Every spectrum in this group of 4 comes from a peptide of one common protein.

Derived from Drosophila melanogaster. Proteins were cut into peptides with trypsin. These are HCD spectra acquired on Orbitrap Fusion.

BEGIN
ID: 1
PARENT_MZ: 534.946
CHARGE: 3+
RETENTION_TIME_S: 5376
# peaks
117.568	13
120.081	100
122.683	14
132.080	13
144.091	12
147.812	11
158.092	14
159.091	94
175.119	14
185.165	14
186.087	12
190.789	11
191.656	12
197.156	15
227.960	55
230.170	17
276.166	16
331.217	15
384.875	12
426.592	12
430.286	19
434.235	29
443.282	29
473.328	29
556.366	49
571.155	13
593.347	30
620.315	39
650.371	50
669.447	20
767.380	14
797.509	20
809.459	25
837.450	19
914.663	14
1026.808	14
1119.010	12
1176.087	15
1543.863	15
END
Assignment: [TMT6plex]-TVYGWFWSATR [0.99]
Peaks accounted for:
120.081 immonium F
158.092 y1-NH3
159.091 immonium W
175.119 y1
230.170 whole tag
276.166 y2
331.217 b1
430.286 b2
434.235 y4
593.347 b3
620.315 y5
650.371 b4
767.380 y6

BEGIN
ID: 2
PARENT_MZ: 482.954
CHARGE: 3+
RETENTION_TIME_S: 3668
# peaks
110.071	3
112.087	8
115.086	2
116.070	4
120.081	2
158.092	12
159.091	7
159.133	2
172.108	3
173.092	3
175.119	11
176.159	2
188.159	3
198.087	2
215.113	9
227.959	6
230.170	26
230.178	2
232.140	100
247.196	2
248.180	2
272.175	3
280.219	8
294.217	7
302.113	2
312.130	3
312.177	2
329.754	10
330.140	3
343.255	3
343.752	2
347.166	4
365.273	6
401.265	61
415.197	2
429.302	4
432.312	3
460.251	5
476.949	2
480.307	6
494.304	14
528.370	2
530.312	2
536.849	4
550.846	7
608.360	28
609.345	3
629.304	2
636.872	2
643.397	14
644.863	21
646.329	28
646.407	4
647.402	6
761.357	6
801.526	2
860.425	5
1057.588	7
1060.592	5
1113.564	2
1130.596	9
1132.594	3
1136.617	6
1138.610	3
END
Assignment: [TMT6plex]-K[TMT6plex]VDWLDGR [0.99]
Peaks accounted for:
112.087 immonium R-NH3
158.092 y1-NH3
159.091 immonium W
175.119 y1
215.113 y2-NH3
230.170 whole tag
232.140 y2
294.217 b1++
302.113 DW internal
330.140 y3-NH3
343.752 b2++
347.166 y3
401.265 b3++
415.197 DWL internal
460.251 y4
476.949 p-H2O+++
494.304 b4++
550.846 b5++
608.360 b6++
629.304 y5-NH3
636.872 b7++
646.329 y5
761.357 y6
801.526 b3
860.425 y7

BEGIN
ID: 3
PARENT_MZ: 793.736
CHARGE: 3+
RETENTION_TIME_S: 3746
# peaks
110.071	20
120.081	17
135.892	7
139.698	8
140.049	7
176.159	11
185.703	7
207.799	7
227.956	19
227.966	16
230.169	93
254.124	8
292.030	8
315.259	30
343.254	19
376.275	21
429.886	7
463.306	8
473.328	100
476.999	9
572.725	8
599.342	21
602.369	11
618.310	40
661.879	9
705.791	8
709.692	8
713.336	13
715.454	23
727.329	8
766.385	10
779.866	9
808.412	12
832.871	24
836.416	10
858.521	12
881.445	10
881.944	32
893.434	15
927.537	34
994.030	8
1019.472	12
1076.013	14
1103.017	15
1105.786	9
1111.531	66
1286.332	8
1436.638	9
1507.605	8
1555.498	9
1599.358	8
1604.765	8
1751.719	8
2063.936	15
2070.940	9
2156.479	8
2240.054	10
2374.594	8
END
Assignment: [TMT6plex]-IC[Carbamidomethyl]DFAGC[Carbamidomethyl]ENRPDLEPK[TMT6plex] [0.99]
Peaks accounted for:
120.081 immonium F
230.169 whole tag
315.259 a1
343.254 b1
376.275 y1
473.328 y2
599.342 y8++
602.369 y3
618.310 b3
715.454 y4
832.871 b12++
836.416 b5
881.445 y13++
893.434 b6
927.537 y6

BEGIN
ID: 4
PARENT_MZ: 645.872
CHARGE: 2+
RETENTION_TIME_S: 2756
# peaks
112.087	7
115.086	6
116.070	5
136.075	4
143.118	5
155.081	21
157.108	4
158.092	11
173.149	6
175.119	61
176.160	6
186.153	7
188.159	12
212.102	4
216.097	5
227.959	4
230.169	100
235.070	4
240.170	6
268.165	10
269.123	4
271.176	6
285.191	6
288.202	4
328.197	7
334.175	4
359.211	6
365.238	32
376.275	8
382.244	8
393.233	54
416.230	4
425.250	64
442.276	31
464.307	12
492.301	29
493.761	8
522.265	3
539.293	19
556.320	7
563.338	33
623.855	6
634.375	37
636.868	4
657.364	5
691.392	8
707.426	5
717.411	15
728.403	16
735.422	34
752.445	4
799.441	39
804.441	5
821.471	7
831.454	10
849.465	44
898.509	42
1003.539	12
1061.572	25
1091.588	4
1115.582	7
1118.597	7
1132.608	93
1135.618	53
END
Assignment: [TMT6plex]-YVAATNPGIR [0.99]
Peaks accounted for:
112.087 immonium R-NH3
136.075 immonium Y
155.081 PG internal
157.108 y1-H2O
158.092 y1-NH3
175.119 y1
212.102 NP internal
216.097 TN internal
230.169 whole tag
268.165 PGI internal
269.123 NPG internal
271.176 y2-NH3
288.202 y2
328.197 y3-NH3
365.238 a1
393.233 b1
425.250 y4-NH3
442.276 y4
464.307 a2
492.301 b2
539.293 y5-NH3
556.320 y5
563.338 b3
634.375 b4
636.868 p-H2O++
657.364 y6
707.426 a5
717.411 b5-H2O
728.403 y7
735.422 b5
799.441 y8
821.471 a6
831.454 b6-H2O
849.465 b6
898.509 y9
1003.539 b8

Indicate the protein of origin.
HL04814p (slf, Q8SZK9).

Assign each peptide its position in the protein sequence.
KVDWLDGR (69-76), ICDFAGCENRPDLEPK (116-131), TVYGWFWSATR (132-142), YVAATNPGIR (221-230).

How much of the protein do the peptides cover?
Covered residues: 45/231 (19%).